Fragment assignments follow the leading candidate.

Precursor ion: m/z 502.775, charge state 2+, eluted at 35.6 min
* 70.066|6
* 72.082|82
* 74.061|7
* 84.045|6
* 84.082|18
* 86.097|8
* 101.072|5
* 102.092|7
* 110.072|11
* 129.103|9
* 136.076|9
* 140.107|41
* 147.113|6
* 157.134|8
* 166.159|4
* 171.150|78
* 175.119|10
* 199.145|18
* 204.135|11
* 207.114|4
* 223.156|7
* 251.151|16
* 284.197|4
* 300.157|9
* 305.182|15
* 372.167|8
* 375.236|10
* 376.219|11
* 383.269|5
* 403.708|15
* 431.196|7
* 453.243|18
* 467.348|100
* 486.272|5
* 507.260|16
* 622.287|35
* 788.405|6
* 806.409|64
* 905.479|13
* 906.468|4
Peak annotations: 147.113: y1, 204.135: y2, 305.182: y3, 376.219: y4, 507.260: y5, 622.287: y6, 806.409: y7, 403.708: y7^2+, 905.479: y8, 453.243: y8^2+, 199.145: b2, 383.269: b3, 129.103: y1-H2O, 788.405: y7-H2O, 171.150: a2, 284.197: internal VK[Propionyl], 300.157: internal K[Propionyl]D, 431.196: internal K[Propionyl]DM, 72.082: immonium V, 74.061: immonium T, 84.082: immonium K-NH3
Rank 1: VVK[Propionyl]DMATGK (prob. 90%)
Intensity explained: 62%
Precursor neutral mass: 1003.535 Da
Order taken from the database: none

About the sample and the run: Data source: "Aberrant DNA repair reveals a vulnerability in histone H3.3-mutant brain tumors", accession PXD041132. The material is from Homo sapiens. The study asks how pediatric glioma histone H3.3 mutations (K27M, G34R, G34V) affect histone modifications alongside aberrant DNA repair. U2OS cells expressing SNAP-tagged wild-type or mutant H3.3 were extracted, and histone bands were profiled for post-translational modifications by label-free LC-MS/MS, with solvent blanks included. Experimental condition: strain: U2OS; material: cells (histone gel bands from total extract). Proteolysis was carried out with trypsin. Setup: Q Exactive HF, HCD.